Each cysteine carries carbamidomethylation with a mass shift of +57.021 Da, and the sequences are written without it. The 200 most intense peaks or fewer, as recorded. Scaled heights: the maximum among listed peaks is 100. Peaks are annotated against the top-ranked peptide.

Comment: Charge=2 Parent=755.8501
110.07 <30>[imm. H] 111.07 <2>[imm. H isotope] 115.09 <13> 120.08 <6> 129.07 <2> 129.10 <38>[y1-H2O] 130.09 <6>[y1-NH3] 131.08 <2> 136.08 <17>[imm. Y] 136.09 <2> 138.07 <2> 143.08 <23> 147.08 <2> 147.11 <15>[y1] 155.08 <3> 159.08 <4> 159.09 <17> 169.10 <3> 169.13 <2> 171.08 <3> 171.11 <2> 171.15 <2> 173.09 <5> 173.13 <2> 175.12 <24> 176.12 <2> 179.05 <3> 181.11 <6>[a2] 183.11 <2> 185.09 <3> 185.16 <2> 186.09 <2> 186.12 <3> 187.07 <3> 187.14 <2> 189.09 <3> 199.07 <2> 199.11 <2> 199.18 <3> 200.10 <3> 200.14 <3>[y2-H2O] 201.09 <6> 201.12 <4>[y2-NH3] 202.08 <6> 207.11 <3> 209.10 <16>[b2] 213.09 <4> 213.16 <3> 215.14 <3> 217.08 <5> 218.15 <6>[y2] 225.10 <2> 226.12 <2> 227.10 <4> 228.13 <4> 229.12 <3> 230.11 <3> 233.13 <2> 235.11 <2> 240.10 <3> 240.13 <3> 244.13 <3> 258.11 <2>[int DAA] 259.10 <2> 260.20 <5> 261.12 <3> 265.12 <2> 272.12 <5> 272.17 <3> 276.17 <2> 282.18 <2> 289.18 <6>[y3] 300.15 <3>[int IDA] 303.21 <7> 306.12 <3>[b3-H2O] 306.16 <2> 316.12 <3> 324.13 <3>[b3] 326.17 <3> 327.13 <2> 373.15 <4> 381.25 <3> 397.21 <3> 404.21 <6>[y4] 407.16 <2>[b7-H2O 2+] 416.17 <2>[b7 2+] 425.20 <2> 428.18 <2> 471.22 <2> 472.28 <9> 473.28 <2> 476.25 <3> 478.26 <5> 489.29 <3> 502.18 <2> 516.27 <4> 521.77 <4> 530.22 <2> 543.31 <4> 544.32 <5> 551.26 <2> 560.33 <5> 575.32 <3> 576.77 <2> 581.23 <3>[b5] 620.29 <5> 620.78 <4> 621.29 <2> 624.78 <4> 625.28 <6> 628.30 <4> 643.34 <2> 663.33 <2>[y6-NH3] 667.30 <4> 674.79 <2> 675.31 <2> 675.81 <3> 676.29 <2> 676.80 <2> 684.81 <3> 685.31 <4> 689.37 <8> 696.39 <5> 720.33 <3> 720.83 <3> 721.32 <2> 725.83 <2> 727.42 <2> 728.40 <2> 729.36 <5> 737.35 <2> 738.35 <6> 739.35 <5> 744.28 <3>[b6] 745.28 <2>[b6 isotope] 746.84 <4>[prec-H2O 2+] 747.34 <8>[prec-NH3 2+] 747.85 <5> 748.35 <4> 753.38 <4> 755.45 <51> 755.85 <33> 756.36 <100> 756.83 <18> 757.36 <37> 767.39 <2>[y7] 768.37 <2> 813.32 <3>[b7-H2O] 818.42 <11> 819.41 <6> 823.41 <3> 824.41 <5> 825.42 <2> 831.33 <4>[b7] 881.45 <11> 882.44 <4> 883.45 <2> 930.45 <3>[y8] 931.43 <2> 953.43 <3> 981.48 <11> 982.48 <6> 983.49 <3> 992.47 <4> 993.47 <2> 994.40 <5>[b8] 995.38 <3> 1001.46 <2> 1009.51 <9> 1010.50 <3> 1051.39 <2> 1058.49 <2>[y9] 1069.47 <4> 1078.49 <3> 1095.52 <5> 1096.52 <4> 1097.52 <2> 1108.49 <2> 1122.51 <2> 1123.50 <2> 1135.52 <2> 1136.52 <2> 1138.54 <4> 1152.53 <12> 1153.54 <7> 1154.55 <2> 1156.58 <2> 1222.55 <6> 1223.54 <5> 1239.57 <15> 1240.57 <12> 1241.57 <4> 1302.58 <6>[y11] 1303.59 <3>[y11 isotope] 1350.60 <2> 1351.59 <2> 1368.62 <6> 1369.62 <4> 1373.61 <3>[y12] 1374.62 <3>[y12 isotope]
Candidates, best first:
#1 HADEQYSYIDAAK, 90%
PTMs: none
Chemical formula: C66H95N17O24
Calculated monoisotopic mass: 1509.6736 Da
Cleavages seen: 12 of 12
Neutral mass: 1509.686 Da

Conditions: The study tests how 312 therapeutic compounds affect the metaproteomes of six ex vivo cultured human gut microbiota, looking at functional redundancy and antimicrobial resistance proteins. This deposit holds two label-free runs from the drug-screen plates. Digested with trypsin. Measured on Orbitrap Exploris 480 (HCD).